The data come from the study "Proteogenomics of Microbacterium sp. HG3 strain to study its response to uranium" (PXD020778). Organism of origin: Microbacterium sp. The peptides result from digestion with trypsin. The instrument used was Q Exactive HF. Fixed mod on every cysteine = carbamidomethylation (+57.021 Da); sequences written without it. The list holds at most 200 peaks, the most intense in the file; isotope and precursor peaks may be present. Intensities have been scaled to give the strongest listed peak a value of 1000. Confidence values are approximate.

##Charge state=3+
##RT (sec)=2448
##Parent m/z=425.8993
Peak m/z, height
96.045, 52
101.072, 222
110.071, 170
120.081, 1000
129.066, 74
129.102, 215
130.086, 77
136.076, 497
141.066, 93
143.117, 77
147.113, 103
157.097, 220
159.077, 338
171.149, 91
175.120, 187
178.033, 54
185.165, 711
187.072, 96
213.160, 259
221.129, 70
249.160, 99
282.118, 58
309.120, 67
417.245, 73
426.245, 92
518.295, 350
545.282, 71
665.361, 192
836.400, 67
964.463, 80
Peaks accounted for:
- 147.11: y1 +K
- 545.28: y5
- 836.40: y8 +GFS
- 964.46: y10 +GA
- 213.16: b2 +IV
- 129.10: y1-H2O
- 130.09: y1-NH3
- 185.17: a2
- 101.07: internal GA-CO
- 129.07: internal GA
- 157.10: internal VG
- 282.12: internal SGH
- 110.07: H immonium
- 120.08: F immonium
Best hit: IVVGAGFSGHGFK
Confidence: fairly high, 90%
Calculated monoisotopic mass: 1274.6772 Da; Share of listed intensity explained: 58%; Cleavages seen: 5 of 12; Stretches of unproven order: I1-V2, G4-A5, G6-S8, G9-F12